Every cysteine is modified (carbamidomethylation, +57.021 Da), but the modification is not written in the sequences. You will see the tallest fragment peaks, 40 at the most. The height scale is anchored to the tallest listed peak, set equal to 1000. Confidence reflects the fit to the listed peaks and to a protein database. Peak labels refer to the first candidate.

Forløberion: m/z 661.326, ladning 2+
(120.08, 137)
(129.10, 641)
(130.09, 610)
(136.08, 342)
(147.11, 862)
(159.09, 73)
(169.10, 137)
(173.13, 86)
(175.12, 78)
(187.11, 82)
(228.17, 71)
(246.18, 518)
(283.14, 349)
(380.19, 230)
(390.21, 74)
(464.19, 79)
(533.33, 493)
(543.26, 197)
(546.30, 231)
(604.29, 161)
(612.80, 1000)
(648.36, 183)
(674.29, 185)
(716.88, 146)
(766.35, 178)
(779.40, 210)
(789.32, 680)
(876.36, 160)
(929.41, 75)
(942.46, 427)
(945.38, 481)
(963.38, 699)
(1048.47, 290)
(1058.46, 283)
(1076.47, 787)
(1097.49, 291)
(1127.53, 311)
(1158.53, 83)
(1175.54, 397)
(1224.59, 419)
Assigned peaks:
| m/z | ion |
|---|---|
| 129.10 | y1-H2O |
| 130.09 | y1-NH3 |
| 136.08 | imm(Y) |
| 147.11 | y1 |
| 228.17 | y2-H2O |
| 246.18 | y2 |
| 283.14 | internal PGQ |
| 380.19 | b4 |
| 390.21 | y7²⁺ |
| 533.33 | y5 |
| 543.26 | b5 |
| 604.29 | y11-NH3²⁺ |
| 612.80 | y11²⁺ |
| 648.36 | y6 |
| 674.29 | b6 |
| 779.40 | y7 |
| 789.32 | b7 |
| 876.36 | b8 |
| 942.46 | y8 |
| 945.38 | b9-H2O |
| 963.38 | b9 |
| 1048.47 | a10 |
| 1058.46 | b10-H2O |
| 1076.47 | b10 |
| 1127.53 | y10 |
| 1175.54 | b11 |
| 1224.59 | y11 |
ID: PPGQYMDSSLVK - high, 99%
Modifications: none | Chemical formula: C58H92N14O19S | Monoisotopic mass: 1320.6384 Da | Order not shown by the fragments: G3-Q4

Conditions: The sample analysed here came from Homo sapiens. Peptides were fragmented with HCD.